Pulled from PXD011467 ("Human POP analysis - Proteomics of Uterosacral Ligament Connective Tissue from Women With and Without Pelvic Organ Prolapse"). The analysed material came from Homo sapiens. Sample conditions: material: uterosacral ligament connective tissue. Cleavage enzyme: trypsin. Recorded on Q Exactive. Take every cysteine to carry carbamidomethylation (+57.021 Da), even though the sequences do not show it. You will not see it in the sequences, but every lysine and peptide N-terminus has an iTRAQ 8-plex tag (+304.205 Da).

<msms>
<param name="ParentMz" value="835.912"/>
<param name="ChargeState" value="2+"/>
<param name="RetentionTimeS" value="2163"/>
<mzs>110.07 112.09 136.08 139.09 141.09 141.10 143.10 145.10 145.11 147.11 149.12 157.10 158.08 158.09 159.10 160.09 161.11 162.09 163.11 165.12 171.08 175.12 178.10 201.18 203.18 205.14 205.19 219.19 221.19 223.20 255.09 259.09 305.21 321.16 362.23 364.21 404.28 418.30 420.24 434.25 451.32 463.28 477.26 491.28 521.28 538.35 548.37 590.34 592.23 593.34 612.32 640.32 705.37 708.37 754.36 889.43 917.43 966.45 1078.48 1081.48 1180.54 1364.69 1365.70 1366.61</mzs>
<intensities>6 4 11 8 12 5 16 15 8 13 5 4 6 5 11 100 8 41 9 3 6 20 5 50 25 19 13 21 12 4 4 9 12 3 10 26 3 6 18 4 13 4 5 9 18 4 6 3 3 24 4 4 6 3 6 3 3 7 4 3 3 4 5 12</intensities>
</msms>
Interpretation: GEVDEEDAALYR (0.99)
Modifications: only the fixed ones
Chemical formula: C64[13C]7H111N18[15N]O27
Monoisotopic mass: 1669.8102 Da
Bond coverage: 7 of 11
Species: Homo sapiens
Measured neutral mass: 1669.809 Da
Explained peaks:
- 175.12: y1+
- 593.34: y5+
- 708.37: y6+
- 966.45: y8+
- 1081.48: y9+
- 1180.54: y10+
- 362.23: b1+
- 491.28: b2+
- 590.34: b3+
- 705.37: b4+
- 1078.48: b7+
- 158.09: y1-NH3+
- 321.16: y2-NH3+
- 463.28: a2+
- 112.09: imm. R-NH3
- 136.08: imm. Y
- 305.21: whole tag